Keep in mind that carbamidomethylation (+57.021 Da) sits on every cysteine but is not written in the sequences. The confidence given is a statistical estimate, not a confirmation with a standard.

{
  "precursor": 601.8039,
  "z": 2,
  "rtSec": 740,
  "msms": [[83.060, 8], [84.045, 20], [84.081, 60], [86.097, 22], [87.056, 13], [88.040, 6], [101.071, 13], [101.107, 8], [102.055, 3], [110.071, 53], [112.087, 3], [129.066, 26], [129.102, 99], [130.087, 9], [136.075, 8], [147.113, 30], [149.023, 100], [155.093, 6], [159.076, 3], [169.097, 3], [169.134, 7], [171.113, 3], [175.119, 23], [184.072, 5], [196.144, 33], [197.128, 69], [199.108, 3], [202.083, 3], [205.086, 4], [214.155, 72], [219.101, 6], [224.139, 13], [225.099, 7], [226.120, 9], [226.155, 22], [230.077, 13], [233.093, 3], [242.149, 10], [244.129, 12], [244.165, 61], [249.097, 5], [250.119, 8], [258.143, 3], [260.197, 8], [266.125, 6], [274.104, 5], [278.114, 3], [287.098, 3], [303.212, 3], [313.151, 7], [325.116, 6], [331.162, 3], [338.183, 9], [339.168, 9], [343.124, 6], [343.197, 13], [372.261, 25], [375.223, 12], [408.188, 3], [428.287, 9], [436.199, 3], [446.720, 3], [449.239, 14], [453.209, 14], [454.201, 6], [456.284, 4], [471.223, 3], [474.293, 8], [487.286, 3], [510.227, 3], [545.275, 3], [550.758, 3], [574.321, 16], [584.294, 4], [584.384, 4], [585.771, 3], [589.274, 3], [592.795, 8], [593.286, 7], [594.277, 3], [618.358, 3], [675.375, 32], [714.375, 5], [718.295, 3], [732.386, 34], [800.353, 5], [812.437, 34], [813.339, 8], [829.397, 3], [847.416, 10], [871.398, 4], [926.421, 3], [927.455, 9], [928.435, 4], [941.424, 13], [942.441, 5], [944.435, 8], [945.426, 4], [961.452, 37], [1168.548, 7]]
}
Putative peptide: QINDGTSDKPK [confident, 99%]
Modifications: none
Precursor mass error: -0.5 ppm
Intensity explained: 53%
Bond coverage: 9 of 10
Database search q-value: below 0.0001
Order not shown by the fragments: Q1-I2
Peak annotations: 84.045 = immonium Q-NH3 | 84.081 = immonium K-NH3 | 86.097 = immonium L/I | 87.056 = immonium N | 88.040 = immonium D | 101.071 = a1 | 101.107 = immonium K | 129.102 = y1-H2O | 130.087 = y1-NH3 | 147.113 = y1 | 214.155 = a2 | 224.139 = b2-H2O | 226.155 = y2-H2O | 242.149 = b2 | 244.165 = y2 | 274.104 = int(DGT) | 287.098 = int(NDG) | 313.151 = int(SDK-H2O) | 331.162 = int(SDK) | 338.183 = y6++ | 339.168 = b3-NH3 | 372.261 = y3 | 453.209 = b4-H2O | 454.201 = b4-NH3 | 471.223 = b4 | 487.286 = y4 | 510.227 = b5-H2O | 574.321 = y5 | 592.795 = parent-H2O++ | 593.286 = parent-NH3++ | 675.375 = y6 | 714.375 = y7-H2O | 732.386 = y7 | 813.339 = b8-H2O | 829.397 = y8-H2O | 847.416 = y8 | 941.424 = b9-H2O | 944.435 = y9-NH3 | 961.452 = y9

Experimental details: Sample from Schistosoma mansoni. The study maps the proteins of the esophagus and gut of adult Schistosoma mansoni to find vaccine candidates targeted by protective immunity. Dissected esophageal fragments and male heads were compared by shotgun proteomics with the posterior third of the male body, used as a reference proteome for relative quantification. The sample: material: male head; time: adult, 45 days after mouse infection; sex: male. The sample was digested using trypsin.